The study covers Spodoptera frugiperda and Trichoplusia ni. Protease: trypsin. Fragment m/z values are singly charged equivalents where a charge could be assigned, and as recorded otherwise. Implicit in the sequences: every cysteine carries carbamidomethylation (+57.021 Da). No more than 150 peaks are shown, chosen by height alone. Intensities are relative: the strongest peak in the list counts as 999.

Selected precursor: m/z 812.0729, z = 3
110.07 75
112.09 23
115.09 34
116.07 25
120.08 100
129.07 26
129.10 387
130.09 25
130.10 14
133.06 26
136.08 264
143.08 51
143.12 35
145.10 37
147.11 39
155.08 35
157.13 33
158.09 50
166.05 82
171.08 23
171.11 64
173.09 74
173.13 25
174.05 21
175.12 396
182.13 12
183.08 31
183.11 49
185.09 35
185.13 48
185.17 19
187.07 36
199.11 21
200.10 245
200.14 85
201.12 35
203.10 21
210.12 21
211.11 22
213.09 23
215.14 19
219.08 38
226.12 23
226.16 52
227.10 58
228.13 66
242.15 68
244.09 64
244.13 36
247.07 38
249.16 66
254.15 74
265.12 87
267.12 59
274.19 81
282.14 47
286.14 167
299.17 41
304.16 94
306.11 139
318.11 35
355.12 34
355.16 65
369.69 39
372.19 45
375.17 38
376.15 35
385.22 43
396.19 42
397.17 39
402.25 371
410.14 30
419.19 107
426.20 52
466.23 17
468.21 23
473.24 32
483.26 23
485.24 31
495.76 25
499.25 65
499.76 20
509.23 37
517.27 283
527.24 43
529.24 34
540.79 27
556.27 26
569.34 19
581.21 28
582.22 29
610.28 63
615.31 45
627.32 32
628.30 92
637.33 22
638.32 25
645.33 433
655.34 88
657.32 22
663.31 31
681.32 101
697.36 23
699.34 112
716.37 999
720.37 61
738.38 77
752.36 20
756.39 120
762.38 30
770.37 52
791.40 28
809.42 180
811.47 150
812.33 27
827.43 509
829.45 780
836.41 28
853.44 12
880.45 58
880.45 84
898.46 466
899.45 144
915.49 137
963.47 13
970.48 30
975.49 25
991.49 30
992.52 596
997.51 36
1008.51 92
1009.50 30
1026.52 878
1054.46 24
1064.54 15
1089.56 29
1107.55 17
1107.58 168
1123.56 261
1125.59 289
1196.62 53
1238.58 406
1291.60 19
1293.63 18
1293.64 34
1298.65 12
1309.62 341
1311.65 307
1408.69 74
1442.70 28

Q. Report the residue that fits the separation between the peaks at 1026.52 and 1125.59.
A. Delta = 99.07; match: valine (V) (residue mass 99.07).

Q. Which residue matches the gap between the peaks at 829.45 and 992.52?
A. The observed gap, 163.07, agrees with the residue mass of tyrosine (Y), 163.06.

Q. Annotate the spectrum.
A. 175.12 -> y(1), 274.19 -> y(2), 402.25 -> y(3), 517.27 -> y(4), 645.33 -> y(5), 716.37 -> y(6), 829.45 -> y(7), 992.52 -> y(8), 1123.56 -> y(9), 1238.58 -> y(10), 1309.62 -> y(11), 1408.69 -> y(12), 226.16 -> b(2), 483.26 -> b(4), 655.34 -> b(6), 756.39 -> b(7), 827.43 -> b(8), 898.46 -> b(9), 1026.52 -> b(10), 1125.59 -> b(11), 1196.62 -> b(12), 1311.65 -> b(13), 1442.70 -> b(14), 158.09 -> y(1)-NH3, 385.22 -> y(3)-NH3, 627.32 -> y(5)-H2O, 628.30 -> y(5)-NH3, 699.34 -> y(6)-NH3, 975.49 -> y(8)-NH3, 466.23 -> b(4)-NH3, 637.33 -> b(6)-H2O, 638.32 -> b(6)-NH3, 738.38 -> b(7)-H2O, 369.69 -> b(7)-H2O 2+, 809.42 -> b(8)-H2O, 880.45 -> b(9)-H2O, 1008.51 -> b(10)-H2O, 1009.50 -> b(10)-NH3, 1107.58 -> b(11)-H2O, 1293.64 -> b(13)-H2O, 115.09 -> internal-AA-CO, 143.08 -> internal-AA, 143.12 -> internal-VA-CO, 145.10 -> internal-AT-CO, 155.08 -> internal-AT-H2O, 157.13 -> internal-LA-CO, 171.11 -> internal-VA, 173.09 -> internal-AT, 185.09 -> internal-TT-H2O, 185.13 -> internal-LA, 187.07 -> internal-AD, 199.11 -> internal-PE-CO, 200.10 -> internal-QA, 200.14 -> internal-QV-CO, 203.10 -> internal-TT, 219.08 -> internal-DM-CO, 226.12 -> internal-TAA-H2O, 227.10 -> internal-PE, 228.13 -> internal-QV, 244.09 -> internal-QD, 244.13 -> internal-TAA, 247.07 -> internal-DM, 286.14 -> internal-VAD, 299.17 -> internal-AQV, 318.11 -> internal-ADM, 355.16 -> internal-PEQ, 372.19 -> internal-TAAQ, 410.14 -> internal-DMY, 426.20 -> internal-PEQA, 527.24 -> internal-PEQAT, 112.09 -> imm R-NH3, 136.08 -> imm Y

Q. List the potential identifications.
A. KPEQATTAAQVADMYLAQDQVR [0.99]

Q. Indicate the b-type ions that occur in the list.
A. b2, b4, b6, b7, b8, b9, b10, b11, b12, b13 and b14.

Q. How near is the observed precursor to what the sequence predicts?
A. Referenced to the computed m/z of 812.0726, the error is +0.4 ppm.